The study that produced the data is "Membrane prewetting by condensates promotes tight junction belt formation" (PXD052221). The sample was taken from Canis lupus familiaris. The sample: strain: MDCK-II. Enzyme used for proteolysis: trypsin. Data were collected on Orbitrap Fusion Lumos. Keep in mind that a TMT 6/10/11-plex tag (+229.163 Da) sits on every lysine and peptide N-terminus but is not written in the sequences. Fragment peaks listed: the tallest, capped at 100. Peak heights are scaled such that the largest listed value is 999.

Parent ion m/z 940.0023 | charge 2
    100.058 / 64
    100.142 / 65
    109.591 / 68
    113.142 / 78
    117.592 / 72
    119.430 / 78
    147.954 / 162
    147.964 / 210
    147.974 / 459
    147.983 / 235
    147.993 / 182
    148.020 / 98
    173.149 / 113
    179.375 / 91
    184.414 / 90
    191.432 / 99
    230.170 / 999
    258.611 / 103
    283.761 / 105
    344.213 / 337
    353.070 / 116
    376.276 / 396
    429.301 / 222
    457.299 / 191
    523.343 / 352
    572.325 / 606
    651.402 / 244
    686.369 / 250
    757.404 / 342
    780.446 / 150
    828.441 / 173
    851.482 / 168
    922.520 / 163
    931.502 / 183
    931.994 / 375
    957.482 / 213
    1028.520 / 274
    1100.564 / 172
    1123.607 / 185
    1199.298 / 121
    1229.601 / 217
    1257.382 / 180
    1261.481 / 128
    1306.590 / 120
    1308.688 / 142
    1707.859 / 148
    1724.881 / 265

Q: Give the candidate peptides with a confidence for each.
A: NLDNAAEAAEQFK
Assignment confidence: 99%
Alternative assignments: none

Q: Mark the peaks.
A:
376.276	y1 +K
523.343	y2 +F
651.402	y3 +Q
780.446	y4 +E
851.482	y5 +A
922.520	y6 +A
344.213	b1 +N
457.299	b2 +L
572.325	b3 +D
686.369	b4 +N
757.404	b5 +A
828.441	b6 +A
957.482	b7 +E
1028.520	b8 +A
429.301	a2
230.170	intact tag

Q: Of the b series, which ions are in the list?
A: b1, b2, b3, b4, b5, b6, b7 and b8.

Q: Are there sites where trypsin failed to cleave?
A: No, none.

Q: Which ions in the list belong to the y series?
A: y1, y2, y3, y4, y5 and y6.

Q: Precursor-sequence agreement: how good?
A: The expected m/z is 940.0017, making the error +0.6 ppm.